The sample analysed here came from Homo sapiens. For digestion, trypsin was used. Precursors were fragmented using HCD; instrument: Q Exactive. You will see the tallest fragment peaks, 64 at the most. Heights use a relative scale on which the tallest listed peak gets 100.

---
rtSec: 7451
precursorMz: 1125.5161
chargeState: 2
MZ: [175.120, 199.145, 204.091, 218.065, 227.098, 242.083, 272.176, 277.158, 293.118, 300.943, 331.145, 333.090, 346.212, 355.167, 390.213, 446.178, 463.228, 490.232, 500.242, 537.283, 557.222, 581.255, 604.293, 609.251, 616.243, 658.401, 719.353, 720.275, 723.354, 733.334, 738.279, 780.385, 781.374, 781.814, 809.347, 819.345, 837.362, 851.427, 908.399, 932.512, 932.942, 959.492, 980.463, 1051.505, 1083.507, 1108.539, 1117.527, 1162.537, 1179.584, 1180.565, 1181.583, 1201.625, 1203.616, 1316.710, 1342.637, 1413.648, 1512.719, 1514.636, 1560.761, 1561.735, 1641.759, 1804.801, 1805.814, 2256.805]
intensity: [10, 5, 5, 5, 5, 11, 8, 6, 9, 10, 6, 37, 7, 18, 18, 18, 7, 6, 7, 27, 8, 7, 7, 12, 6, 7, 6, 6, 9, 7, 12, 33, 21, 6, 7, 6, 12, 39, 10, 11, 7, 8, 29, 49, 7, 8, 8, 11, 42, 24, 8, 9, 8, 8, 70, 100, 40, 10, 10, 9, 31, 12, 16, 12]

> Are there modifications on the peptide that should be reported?
Yes. Modification list: carbamidomethylation on C3.

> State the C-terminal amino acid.
It is arginine (R).

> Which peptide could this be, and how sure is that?
DGC[Carbamidomethyl]LYEVAYQAEAGWFSQR (99%)

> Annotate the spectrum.
175.12: y1
390.21: y3
537.28: y4
723.35: y5
780.39: y6
851.43: y7
980.46: y8
1051.51: y9
1179.58: y10
1342.64: y11
1413.65: y12
1512.72: y13
1641.76: y14
1804.80: y15
333.09: b3
446.18: b4
738.28: b6
837.36: b7
908.40: b8
1162.54: y10-17
720.28: b6-18
819.35: b7-18
277.16: internal LY
293.12: internal YE
331.15: internal GC[Carbamidomethyl]L
1805.81: y15 isotope

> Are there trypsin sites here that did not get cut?
There are none.

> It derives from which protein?
Nuclear pore complex protein Nup155 (NUP155, O75694), residues 232 to 250.